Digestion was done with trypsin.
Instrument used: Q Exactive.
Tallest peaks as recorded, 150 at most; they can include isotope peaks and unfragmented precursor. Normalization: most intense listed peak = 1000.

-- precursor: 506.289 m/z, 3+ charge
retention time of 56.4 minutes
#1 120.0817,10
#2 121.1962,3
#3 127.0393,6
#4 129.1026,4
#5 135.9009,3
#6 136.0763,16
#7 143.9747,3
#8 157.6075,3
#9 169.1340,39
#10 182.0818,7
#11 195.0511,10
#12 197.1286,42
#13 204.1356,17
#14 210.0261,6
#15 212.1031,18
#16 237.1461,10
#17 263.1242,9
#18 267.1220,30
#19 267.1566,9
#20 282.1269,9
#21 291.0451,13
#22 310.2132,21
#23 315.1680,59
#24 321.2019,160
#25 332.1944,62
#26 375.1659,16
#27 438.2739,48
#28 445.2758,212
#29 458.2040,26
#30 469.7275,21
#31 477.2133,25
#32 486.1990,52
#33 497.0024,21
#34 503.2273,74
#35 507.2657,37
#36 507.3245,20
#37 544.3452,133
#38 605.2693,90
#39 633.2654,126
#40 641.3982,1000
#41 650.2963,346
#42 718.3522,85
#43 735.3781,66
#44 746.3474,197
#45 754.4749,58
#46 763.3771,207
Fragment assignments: 120.0817 [imm(F)] | 129.1026 [y(1)-18] | 136.0763 [imm(Y)] | 169.1340 [PV-28 internal] | 197.1286 [PV internal] | 204.1356 [y(2)] | 212.1031 [PN internal] | 310.2132 [LPV internal] | 315.1680 [y(3)-17] | 321.2019 [y(6)(2+)] | 332.1944 [y(3)] | 375.1659 [PNY internal] | 438.2739 [PVIQ internal] | 445.2758 [y(4)] | 486.1990 [b(5)-17] | 503.2273 [b(5)] | 544.3452 [y(5)] | 633.2654 [b(6)-17] | 641.3982 [y(6)] | 650.2963 [b(6)] | 735.3781 [a(7)] | 746.3474 [b(7)-17] | 754.4749 [y(7)] | 763.3771 [b(7)]
Best match: AGPNYFILPVIQGK
Estimated confidence: 0.99
PTMs: none
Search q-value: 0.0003
Measured neutral mass: 1515.845 Da
Residues the ladder does not order: A1-Y5, G13-K14